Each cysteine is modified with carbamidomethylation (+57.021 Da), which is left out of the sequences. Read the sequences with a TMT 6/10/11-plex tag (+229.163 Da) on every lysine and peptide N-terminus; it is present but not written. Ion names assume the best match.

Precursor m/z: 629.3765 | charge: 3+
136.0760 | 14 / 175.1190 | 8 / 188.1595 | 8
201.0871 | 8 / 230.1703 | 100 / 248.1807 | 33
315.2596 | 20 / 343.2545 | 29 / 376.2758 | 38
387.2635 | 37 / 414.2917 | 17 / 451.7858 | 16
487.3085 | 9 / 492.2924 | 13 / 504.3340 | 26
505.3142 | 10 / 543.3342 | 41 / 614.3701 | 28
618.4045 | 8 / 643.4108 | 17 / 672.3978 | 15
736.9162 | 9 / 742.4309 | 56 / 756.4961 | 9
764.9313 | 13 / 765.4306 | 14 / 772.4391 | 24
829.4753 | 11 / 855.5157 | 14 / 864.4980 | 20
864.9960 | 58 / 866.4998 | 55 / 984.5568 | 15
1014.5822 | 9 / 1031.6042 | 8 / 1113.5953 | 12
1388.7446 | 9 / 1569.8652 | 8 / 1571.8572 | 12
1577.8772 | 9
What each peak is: y(1) +K = 376.2758, y(2) +Q = 504.3340, y(4)^2 +LR = 387.2635, y(5)^2 +E = 451.7858, y(6) +E = 1031.6042, y(9)^2 +AQI = 672.3978, y(10)^2 +E = 736.9162, y(11)^2 +A = 772.4391, b(1) +L = 343.2545, b(2) +A = 414.2917, b(3) +E = 543.3342, b(4) +A = 614.3701, b(5) +Q = 742.4309, b(6) +I = 855.5157, b(7) +E = 984.5568, b(8) +E = 1113.5953, y(2)-NH3 = 487.3085, y(3)-NH3 = 643.4108, y(4)-NH3 = 756.4961, y(6)-NH3 = 1014.5822, a(1) = 315.2596, internal AE = 201.0871, cleaved tag = 230.1703
Sequences that fit:
* LAEAQIEELRQK (prob. 99%)
Monoisotopic mass: 1885.1039 Da
Precursor mass error: +2.0 ppm
From protein: Diablo IAP-binding mitochondrial protein (DIABLO, Q9NR28)
Protein positions: 208-219
Organism: Homo sapiens
Residues whose order the peaks leave open: L9-R10

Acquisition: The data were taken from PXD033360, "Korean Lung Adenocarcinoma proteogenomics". The biological source of the sample is Homo sapiens. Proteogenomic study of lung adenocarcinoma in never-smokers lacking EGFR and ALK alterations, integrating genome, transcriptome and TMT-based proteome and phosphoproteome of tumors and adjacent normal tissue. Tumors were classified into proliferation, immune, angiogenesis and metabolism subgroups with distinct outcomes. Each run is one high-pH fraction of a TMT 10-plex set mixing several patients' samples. Sample details: material: lung tissue; clinical group: never-smoker lung adenocarcinoma without EGFR or ALK alteration; extract: tryptic peptides, high-pH reversed-phase fraction, global proteome; fraction: 15. The proteins were cleaved with trypsin. MS instrument: Q Exactive | fragmentation: HCD.